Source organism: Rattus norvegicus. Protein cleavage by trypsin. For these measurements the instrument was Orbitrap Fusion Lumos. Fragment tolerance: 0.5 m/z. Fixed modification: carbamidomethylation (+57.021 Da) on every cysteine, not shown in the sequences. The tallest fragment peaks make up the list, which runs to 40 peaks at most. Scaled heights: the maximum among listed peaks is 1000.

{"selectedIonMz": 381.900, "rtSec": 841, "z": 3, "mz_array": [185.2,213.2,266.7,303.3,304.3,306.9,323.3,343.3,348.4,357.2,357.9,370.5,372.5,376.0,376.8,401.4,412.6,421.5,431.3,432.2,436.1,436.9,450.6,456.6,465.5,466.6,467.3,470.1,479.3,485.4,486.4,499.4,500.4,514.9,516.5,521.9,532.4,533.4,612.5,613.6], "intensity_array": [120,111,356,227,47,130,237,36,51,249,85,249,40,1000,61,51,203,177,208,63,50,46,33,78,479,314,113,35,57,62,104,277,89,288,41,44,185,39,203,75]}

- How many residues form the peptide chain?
  It has 11 residues.

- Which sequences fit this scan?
  1. KVTGIITQGAR (confident, 99%)

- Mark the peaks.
  266.7 y5^2 | 303.3 y3 | 306.9 b6^2 | 323.3 y6^2 | 357.2 b7^2 | 376.0 parent-H2O^3 | 412.6 b8-H2O^2 | 421.5 b8^2 | 431.3 y4 | 432.2 y4 13C | 485.4 b10^2 | 499.4 b5 | 500.4 b5 13C | 532.4 y5 | 533.4 y5 13C | 612.5 b6 | 613.6 b6 13C

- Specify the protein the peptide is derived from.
  Lactadherin (Mfge8, P70490), residues 340 to 350.

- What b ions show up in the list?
  b5, b6, b7, b8 and b10.

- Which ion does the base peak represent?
  Peak at m/z 376.0, assigned parent-H2O^3: the whole peptide after loss of water.

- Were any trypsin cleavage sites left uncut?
  Yes, 1: after K1.